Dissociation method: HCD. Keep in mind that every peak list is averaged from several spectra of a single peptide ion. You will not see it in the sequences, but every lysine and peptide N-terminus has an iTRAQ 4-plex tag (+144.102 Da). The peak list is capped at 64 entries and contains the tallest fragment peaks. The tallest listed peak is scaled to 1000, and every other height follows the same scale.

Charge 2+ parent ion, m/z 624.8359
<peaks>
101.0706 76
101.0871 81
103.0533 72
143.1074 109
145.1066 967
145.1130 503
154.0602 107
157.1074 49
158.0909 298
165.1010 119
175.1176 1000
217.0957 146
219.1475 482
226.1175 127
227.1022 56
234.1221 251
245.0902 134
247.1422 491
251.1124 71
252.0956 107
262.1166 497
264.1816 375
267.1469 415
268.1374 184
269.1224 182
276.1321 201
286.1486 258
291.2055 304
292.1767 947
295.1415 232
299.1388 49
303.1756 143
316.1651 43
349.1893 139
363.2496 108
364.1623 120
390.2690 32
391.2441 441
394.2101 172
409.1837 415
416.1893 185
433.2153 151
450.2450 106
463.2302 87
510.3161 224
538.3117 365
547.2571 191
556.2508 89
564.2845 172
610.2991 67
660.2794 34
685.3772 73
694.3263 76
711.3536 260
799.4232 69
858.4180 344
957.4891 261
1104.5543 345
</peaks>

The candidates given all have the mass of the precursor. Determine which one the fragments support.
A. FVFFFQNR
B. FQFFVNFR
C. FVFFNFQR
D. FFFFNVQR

C, peptide FVFFNFQR.

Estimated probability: 0.99
Peak labels:
* 175.1176 = y1 +R
* 303.1756 = y2 +Q
* 450.2450 = y3 +F
* 564.2845 = y4 +N
* 711.3536 = y5 +F
* 858.4180 = y6 +F
* 957.4891 = y7 +V
* 292.1767 = b1 +F
* 391.2441 = b2 +V
* 538.3117 = b3 +F
* 685.3772 = b4 +F
* 799.4232 = b5 +N
* 157.1074 = y1-H2O
* 158.0909 = y1-NH3
* 286.1486 = y2-NH3
* 433.2153 = y3-NH3
* 547.2571 = y4-NH3
* 694.3263 = y5-NH3
* 264.1816 = a1
* 363.2496 = a2
* 510.3161 = a3
* 219.1475 = int VF-CO
* 234.1221 = int FN-CO
* 247.1422 = int VF
* 262.1166 = int FN
* 267.1469 = int FF-CO
* 276.1321 = int FQ
* 295.1415 = int FF
* 394.2101 = int VFF
* 409.1837 = int FFN
* 556.2508 = int FFNF
* 101.0706 = Imm-Q
* 145.1066 = intact tag